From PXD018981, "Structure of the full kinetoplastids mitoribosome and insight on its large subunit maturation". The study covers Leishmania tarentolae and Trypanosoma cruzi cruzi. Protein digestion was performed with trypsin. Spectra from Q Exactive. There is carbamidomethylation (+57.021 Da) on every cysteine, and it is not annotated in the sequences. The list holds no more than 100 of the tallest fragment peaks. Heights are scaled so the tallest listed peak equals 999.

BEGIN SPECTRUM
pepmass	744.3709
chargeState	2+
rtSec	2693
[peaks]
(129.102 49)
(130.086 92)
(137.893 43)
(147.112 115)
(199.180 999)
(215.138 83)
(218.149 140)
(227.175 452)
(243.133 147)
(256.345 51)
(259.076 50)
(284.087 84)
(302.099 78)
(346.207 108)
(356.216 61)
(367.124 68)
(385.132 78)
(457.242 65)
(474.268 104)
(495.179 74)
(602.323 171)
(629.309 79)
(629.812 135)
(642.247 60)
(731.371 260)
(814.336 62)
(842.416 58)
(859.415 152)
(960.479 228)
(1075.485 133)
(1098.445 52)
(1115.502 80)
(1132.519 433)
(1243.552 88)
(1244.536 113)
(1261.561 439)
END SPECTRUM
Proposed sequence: LLEGDTQEQQQAK
Confidence: 0.99
Mods: none
Calculated monoisotopic mass: 1486.7264 Da
Precursor mass error: +0.6 ppm
Intensity explained: 87%
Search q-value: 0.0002
Stretches of unproven order: none
Assigned peaks:
- a2, 199.180
- b2, 227.175
- y11, 1261.561
- y10, 1132.519
- y6, 731.371
- y8, 960.479
- y5, 602.323
- y7, 859.415
- int. LE, 243.133
- y2, 218.149
- y9, 1075.485
- y1, 147.112
- y11-NH3, 1244.536
- y3, 346.207
- y4, 474.268
- y1-NH3, 130.086
- y11-H2O, 1243.552
- int. EGD-H2O, 284.087
- int. LE-CO, 215.138
- y10-NH3, 1115.502
- b6, 629.309
- int. EGD, 302.099
- y4-NH3, 457.242
- b3, 356.216
- y1-H2O, 129.102